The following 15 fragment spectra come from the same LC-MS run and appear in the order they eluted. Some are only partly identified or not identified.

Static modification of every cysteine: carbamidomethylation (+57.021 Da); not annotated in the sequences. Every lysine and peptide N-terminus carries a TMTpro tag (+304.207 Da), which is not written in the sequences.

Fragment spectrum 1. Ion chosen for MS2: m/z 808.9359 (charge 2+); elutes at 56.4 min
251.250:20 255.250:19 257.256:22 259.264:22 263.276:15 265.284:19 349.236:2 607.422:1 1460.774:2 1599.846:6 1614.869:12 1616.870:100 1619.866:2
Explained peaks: 607.422 y2+ +KR, 1616.870 p+
Match: EMCVGEKR
Est. probability: 60%
Also possible: none
Observed mass: 1615.857 Da

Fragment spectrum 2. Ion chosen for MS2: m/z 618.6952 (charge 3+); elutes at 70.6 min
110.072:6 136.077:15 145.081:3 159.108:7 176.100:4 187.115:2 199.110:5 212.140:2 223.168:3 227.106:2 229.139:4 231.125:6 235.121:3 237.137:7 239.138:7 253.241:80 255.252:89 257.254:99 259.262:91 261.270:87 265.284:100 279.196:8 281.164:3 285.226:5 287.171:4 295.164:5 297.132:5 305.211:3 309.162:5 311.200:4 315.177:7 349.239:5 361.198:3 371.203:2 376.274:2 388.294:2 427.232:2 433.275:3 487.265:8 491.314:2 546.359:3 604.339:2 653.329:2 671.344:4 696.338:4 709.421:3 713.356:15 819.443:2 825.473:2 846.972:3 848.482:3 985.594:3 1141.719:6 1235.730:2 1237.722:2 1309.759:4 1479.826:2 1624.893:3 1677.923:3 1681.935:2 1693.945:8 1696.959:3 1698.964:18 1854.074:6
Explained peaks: 487.265 y5+, 713.356 y7+ +PE, 433.275 b2+ +AG, 546.359 b3+ +L, 709.421 b4+ +Y, 1141.719 b5+ +K, 696.338 y7-NH3+, 1854.074 p+, 136.077 imm. Y
Match: AGLYKPEASGPR
Est. probability: 90%
Also possible: none
Theoretical neutral mass: 1853.0656 Da
Taxon: Cricetulus griseus
Observed mass: 1853.064 Da

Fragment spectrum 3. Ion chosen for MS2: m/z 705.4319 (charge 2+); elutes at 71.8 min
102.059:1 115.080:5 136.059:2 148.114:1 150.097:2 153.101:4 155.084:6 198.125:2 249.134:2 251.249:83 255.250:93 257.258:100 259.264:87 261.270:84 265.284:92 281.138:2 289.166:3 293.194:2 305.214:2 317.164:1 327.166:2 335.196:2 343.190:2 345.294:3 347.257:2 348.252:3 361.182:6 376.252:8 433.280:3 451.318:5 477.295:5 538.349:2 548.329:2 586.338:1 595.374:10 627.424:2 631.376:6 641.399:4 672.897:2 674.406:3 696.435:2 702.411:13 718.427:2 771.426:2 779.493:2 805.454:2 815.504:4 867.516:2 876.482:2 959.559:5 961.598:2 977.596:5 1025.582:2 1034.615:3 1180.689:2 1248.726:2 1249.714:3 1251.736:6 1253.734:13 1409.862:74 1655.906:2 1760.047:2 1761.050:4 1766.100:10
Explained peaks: 451.318 y1+ +K, 538.349 y2+ +S, 595.374 y3+ +G, 779.493 y5+ +AL, 977.596 y7+ +PT, 1034.615 y8+ +G, 376.252 b1+ +A, 433.280 b2+ +G, 631.376 b4+ +PT, 702.411 b5+ +A, 815.504 b6+ +L, 959.559 b8+ +GS, 348.252 a1+, 696.435 p-H2O++, 1409.862 p+, 305.214 intact tag
Match: AGPTALGSK
Est. probability: 90%
Also possible: none
Theoretical neutral mass: 1408.8535 Da
Observed mass: 1408.849 Da

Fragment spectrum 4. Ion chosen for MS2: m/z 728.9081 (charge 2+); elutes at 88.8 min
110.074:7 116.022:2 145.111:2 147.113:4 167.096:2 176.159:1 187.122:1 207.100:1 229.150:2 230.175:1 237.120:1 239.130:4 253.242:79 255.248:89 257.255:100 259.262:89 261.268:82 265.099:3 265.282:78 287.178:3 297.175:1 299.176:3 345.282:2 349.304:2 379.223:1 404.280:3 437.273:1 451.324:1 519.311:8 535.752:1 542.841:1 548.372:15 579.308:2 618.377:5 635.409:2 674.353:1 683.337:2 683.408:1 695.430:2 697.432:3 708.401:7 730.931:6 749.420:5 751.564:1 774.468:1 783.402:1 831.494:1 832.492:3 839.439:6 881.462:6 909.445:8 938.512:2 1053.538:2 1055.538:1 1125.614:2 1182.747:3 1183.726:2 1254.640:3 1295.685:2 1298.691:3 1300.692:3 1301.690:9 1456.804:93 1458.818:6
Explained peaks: 451.324 y1+ +K, 548.372 y2+ +P, 708.401 y3+ +C, 839.439 y4+ +M, 938.512 y5+ +V, 1053.538 y6+ +D, 404.280 b1+ +V, 519.311 b2+ +D, 618.377 b3+ +V, 749.420 b4+ +M, 909.445 b5+ +C, 1456.804 p+
Match: VDVMCPK
Est. probability: 90%
Also possible: none
Theoretical neutral mass: 1455.8075 Da
Observed mass: 1455.802 Da

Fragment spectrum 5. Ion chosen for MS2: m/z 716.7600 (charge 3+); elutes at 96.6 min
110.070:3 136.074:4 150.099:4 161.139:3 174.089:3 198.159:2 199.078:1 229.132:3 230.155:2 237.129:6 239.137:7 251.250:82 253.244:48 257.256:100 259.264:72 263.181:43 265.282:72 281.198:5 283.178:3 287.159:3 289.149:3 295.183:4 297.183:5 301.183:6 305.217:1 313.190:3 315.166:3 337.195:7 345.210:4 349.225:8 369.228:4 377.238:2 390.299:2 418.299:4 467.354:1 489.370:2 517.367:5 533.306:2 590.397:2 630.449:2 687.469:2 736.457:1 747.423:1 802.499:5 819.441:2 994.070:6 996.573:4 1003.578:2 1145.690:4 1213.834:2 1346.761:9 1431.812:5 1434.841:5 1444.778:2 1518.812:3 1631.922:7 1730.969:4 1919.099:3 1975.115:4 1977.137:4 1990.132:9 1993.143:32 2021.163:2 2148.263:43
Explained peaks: 736.457 y3+ +EKR, 1145.690 y7+, 1346.761 y9+ +NS, 1518.812 y11+ +GD, 1631.922 y12+ +L, 1730.969 y13+ +V, 418.299 b1+ +L, 517.367 b2+ +V, 630.449 b3+ +L, 687.469 b4+ +G, 802.499 b5+ +D, 1003.578 b7+ +NS, 590.397 y2-NH3+, 1444.778 y10-NH3+, 390.299 a1+, 489.370 a2+, 2148.263 p+
Match: LVLGDNSPALQEKR
Est. probability: 90%
Also possible: none
Theoretical neutral mass: 2147.2559 Da
Taxon: Cricetulus griseus
Observed mass: 2147.258 Da

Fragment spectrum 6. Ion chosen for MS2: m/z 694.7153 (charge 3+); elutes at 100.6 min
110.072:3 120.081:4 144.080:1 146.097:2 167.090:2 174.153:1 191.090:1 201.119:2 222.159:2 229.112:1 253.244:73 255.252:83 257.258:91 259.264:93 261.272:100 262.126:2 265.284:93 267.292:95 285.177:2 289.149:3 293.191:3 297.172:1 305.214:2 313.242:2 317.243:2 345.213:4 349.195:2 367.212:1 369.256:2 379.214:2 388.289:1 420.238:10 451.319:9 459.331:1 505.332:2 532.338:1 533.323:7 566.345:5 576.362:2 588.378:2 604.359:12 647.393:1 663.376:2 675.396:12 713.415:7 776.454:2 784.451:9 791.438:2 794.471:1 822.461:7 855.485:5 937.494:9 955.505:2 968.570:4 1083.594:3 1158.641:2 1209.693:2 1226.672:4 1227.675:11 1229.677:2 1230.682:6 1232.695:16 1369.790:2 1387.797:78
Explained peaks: 451.319 y1+ +K, 588.378 y2+ +H, 776.454 y4+ +TS, 532.338 b2+ +VQ, 663.376 b3+ +M, 791.438 b4+ +Q, 110.072 imm. H, 305.214 intact tag
Match: VQMQMAELATSHK
Est. probability: 90%
Also possible: none
Theoretical neutral mass: 2081.1259 Da
Observed mass: 2081.124 Da
Apparently also in the isolation window: DLAAFDK (2+, m/z 694.41): 533.323 b2+, 566.345 y2+, 604.359 b3+, 675.396 b4+, 713.415 y3+, 784.451 y4+, 822.461 b5+, 855.485 y5+, 937.494 b6+, 968.570 y6+

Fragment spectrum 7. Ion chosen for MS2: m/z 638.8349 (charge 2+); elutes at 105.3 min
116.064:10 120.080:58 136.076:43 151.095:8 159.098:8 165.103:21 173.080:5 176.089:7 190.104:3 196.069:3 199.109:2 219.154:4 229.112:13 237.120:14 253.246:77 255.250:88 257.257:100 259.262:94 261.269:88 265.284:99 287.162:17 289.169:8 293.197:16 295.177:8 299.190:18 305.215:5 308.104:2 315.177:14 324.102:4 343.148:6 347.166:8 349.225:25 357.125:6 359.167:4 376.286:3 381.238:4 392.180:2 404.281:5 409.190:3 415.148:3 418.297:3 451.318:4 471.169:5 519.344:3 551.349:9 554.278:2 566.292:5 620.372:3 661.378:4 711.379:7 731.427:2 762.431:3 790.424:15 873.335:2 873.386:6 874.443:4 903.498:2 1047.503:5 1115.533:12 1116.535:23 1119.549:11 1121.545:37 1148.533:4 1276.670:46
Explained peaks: 566.292 y4+, 873.386 y6+ +FC, 404.281 b1+ +V, 551.349 b2+ +F, 711.379 b3+ +C, 874.443 b4+ +Y, 376.286 a1+, 1276.670 p+, 120.080 imm. F, 136.076 imm. Y, 305.215 intact tag
Match: VFCYIDR
Est. probability: 90%
Also possible: none
Theoretical neutral mass: 1275.6606 Da
Observed mass: 1275.655 Da

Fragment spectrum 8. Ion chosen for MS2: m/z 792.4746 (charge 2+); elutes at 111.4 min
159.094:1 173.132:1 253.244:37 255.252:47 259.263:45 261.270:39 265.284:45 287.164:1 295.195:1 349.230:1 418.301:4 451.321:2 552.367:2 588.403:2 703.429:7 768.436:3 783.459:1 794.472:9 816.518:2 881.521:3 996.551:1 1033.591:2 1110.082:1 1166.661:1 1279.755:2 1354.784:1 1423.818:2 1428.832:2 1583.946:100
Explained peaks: 451.321 y1+ +K, 552.367 y2+ +T, 768.436 y4+ +SE, 881.521 y5+ +I, 996.551 y6+ +D, 1166.661 y8+ +GL, 418.301 b1+ +L, 588.403 b3+ +GL, 703.429 b4+ +D, 816.518 b5+ +I, 783.459 p-H2O++, 1583.946 p+
Match: LGLDISETK
Est. probability: 90%
Also possible: none
Theoretical neutral mass: 1582.9427 Da
Taxon: Cricetulus griseus
Observed mass: 1582.935 Da

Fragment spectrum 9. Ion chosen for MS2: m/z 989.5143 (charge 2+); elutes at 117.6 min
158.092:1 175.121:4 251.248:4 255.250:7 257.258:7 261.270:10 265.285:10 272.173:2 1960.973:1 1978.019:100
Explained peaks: 175.121 y1+ +R, 272.173 y2+ +P, 158.092 y1-NH3+, 1978.019 p+
Match: GSCVSLLSLSPEGDPR
Est. probability: 60%
Also possible: none
Observed mass: 1977.014 Da

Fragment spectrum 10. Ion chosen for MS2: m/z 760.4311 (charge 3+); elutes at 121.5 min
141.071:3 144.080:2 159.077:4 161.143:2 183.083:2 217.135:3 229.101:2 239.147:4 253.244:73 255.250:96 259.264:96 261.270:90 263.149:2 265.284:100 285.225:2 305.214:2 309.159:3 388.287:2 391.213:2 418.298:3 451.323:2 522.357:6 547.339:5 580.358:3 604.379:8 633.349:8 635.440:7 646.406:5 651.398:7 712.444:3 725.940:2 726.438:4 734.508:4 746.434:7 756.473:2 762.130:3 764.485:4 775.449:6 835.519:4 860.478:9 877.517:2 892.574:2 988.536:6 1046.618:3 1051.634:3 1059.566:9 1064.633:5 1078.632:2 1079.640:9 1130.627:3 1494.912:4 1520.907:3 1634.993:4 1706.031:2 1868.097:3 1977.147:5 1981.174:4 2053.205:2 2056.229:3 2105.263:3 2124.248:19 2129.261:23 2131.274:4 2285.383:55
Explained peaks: 451.323 y1+ +K, 522.357 y2+ +A, 635.440 y3+ +L, 734.508 y4+ +V, 892.574 y6+ +SA, 633.349 b3+ +AEQ, 746.434 b4+ +I, 860.478 b5+ +N, 988.536 b6+ +Q, 1059.566 b7+ +A, 305.214 intact tag
Match: AEQINQAAGEASAVLAK
Est. probability: 90%
Also possible: none
Theoretical neutral mass: 2278.2778 Da
Observed mass: 2278.271 Da

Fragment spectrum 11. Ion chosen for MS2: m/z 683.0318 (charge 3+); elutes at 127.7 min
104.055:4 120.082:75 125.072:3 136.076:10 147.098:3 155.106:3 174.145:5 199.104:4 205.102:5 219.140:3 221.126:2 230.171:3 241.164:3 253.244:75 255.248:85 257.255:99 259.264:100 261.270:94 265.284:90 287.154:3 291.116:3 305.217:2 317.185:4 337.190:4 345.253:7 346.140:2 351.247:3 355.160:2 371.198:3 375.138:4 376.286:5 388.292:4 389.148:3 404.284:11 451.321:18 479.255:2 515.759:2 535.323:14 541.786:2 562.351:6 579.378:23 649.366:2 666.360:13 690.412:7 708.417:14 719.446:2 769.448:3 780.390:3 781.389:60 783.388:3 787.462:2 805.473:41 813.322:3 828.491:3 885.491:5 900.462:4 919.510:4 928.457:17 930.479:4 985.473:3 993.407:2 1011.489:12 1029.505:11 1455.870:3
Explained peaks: 451.321 y1+ +K, 579.378 y2+ +Q, 708.417 y3+ +E, 805.473 y4+ +P, 919.510 y5+ +N, 404.284 b1+ +V, 535.323 b2+ +M, 666.360 b3+ +M, 781.389 b4+ +D, 928.457 b5+ +F, 1029.505 b6+ +T, 562.351 y2-NH3+, 690.412 y3-H2O+, 787.462 y4-H2O+, 1011.489 b6-H2O+, 376.286 a1+, 900.462 a5+, 355.160 internal-PEQ, 120.082 imm. F
Match: VMMDFTVNPEQK
Est. probability: 99%
Also possible: none
Theoretical neutral mass: 2046.0775 Da
Taxon: Cricetulus griseus
Observed mass: 2046.074 Da

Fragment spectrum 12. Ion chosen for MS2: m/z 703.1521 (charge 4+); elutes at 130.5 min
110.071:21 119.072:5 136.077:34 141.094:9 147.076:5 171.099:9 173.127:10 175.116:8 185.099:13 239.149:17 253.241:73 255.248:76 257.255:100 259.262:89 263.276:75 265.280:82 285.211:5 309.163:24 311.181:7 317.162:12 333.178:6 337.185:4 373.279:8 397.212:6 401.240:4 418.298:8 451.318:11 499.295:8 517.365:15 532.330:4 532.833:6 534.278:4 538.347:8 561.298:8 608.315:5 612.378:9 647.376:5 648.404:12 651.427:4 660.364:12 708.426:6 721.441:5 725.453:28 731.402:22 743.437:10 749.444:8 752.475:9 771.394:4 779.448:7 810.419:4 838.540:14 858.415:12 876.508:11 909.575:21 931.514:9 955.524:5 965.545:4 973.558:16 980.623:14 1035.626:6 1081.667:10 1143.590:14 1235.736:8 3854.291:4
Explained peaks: 451.318 y1+ +K, 708.426 y3+ +QE, 779.448 y4+ +A, 876.508 y5+ +P, 973.558 y6+ +P, 499.295 b2+ +GH, 612.378 b3+ +L, 725.453 b4+ +L, 838.540 b5+ +L, 909.575 b6+ +A, 980.623 b7+ +A, 1081.667 b8+ +T, 1235.736 b10+ +PG, 608.315 y8-H2O++, 532.330 b8-H2O++, 110.071 imm. H
Match: GHLLLAATPGLVEEMPPAQEK
Est. probability: 99%
Also possible: none
Theoretical neutral mass: 2808.5705 Da
Observed mass: 2808.579 Da

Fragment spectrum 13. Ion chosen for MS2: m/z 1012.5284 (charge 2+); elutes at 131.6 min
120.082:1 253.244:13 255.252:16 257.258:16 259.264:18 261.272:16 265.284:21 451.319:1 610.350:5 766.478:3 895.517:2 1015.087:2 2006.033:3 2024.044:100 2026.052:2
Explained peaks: 451.319 y1+ +K, 766.478 y4+ +PAF, 895.517 y5+ +E, 610.350 b3+ +SAF, 2024.044 p+, 120.082 imm. F
Match: SAFPCFDEPAFK
Est. probability: 90%
Also possible: none
Theoretical neutral mass: 2023.0370 Da
Observed mass: 2023.042 Da

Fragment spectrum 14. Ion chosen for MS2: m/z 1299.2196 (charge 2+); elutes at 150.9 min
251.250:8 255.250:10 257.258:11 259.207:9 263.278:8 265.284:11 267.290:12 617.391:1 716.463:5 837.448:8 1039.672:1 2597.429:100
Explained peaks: 837.448 y4+, 617.391 b4+, 716.463 b5+ +V, 1039.672 b8+ +PLI, 2597.429 p+
Match: AIGAVPLIQGEYMIPCEK
Est. probability: 60%
Also possible: none
Observed mass: 2596.425 Da

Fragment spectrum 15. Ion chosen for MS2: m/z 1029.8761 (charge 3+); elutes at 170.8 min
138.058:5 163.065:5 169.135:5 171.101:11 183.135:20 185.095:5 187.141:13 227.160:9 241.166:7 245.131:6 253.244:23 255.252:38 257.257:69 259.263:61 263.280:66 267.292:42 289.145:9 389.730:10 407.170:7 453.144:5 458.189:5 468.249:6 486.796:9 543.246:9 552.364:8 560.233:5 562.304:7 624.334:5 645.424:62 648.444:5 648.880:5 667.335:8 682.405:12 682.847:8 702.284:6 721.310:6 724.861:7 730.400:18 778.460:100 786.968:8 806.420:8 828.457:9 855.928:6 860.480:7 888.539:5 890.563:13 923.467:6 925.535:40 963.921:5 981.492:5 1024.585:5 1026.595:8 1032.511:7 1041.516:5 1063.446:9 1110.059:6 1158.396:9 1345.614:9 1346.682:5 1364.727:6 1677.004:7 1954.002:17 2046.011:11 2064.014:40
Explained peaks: 552.364 y2+ +TK, 778.460 y4+ +PE, 389.730 y4++, 925.535 y5+ +F, 1024.585 y6+ +V, 645.424 b3+ +NII, 1364.727 b9+, 2064.014 b15+, 1346.682 b9-H2O+, 2046.011 b15-H2O+, 458.189 internal-DDLN
Match: NIIPFDQMTIDDLNEVFPETK
Est. probability: 90%
Also possible: none
Theoretical neutral mass: 3086.6131 Da
Taxon: Cricetulus griseus
Observed mass: 3086.606 Da

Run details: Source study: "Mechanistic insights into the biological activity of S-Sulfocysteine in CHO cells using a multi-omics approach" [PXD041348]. Sample origin: Cricetulus griseus. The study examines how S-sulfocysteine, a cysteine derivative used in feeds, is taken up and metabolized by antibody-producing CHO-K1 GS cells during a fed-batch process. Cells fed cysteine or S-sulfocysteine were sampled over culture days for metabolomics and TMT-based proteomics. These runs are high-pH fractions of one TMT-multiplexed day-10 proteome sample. Sample details: run type: fraction series; strain: CHO-K1 GS; material: cells; extract: tryptic peptides, high pH reversed-phase fraction; fraction: fraction 3. Protein digestion was performed with trypsin. The instrument used was timsTOF Pro.